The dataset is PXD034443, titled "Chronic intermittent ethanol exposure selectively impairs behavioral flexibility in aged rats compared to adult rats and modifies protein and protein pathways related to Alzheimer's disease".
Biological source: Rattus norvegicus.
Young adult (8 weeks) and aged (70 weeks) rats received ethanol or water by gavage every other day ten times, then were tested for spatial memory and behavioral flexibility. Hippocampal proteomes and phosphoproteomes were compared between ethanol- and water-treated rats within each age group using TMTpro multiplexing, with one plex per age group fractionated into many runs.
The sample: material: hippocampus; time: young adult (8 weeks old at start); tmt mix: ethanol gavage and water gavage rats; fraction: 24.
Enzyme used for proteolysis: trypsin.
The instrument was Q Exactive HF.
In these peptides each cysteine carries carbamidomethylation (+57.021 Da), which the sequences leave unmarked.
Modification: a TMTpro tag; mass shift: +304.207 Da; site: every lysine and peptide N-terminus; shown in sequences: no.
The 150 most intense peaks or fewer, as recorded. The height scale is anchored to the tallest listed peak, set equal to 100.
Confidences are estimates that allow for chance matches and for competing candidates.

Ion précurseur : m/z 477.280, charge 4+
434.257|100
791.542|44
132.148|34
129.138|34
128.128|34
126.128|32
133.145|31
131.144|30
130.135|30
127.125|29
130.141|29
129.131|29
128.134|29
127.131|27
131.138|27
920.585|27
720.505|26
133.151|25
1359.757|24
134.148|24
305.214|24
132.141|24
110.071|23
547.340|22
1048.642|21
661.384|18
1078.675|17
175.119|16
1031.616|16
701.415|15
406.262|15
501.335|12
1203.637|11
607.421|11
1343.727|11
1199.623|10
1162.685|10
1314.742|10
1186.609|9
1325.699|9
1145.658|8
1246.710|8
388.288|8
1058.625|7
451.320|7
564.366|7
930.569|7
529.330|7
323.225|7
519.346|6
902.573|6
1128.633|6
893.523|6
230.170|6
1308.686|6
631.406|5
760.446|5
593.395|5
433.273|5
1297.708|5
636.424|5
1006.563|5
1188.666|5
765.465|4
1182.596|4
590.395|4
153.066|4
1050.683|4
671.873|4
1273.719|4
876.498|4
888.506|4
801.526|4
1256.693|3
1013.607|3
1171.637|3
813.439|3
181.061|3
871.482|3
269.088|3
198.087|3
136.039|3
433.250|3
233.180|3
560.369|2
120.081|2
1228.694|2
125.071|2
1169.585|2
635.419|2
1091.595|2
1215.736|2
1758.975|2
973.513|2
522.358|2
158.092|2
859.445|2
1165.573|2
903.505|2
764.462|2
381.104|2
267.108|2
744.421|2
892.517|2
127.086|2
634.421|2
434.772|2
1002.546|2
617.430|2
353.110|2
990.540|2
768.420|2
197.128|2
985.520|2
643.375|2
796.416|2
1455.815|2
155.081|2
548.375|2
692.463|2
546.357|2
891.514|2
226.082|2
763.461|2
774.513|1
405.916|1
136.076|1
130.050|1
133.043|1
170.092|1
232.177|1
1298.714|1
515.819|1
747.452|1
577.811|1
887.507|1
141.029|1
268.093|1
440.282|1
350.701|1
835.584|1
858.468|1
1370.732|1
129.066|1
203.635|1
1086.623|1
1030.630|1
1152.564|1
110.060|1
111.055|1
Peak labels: 434.257 b1 | 791.542 y4 | 132.148 reporter ion | 129.138 reporter ion | 128.128 reporter ion | 126.128 reporter ion | 133.145 reporter ion | 131.144 reporter ion | 130.135 reporter ion | 127.125 reporter ion | 130.141 reporter ion | 129.131 reporter ion | 128.134 reporter ion | 127.131 reporter ion | 131.138 reporter ion | 920.585 y5 | 720.505 y3 | 133.151 reporter ion | 1359.757 y9 | 134.148 reporter ion | 305.214 whole tag | 132.141 reporter ion | 547.340 b2 | 1048.642 y6 | 661.384 b3 | 175.119 y1 | 1031.616 y6-17 | 406.262 a1 | 607.421 y2 | 1162.685 y7 | 1186.609 b8 | 1145.658 y7-17 | 529.330 b2-18 | 519.346 a2 | 902.573 y5-18 | 590.395 y2-17 | 671.873 y9-17^2 | 198.087 int. NT[Dehydrated] | 1228.694 y8-17 | 1169.585 b8-17 | 158.092 y1-17 | 744.421 b4 | 617.430 int. ALK | 643.375 b3-18 | 1455.815 y10-17 | 774.513 y4-17 | 170.092 int. NT[Dehydrated]-28 | 515.819 y6-18^2 | 858.468 b5 | 1030.630 y6-18
Best hit: EINT[Dehydrated]NQEALKR
Est. probability: 90%
Molecular formula: C70[13C]14H142N20[15N]4O25
Monoisotopic mass: 1905.0929 Da
Matched intensity: 70%
Bond coverage: 10 of 10
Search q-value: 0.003
From protein: V-type proton ATPase 116 kDa subunit a 1 (Atp6v0a1, P25286)
Position in protein: 110-120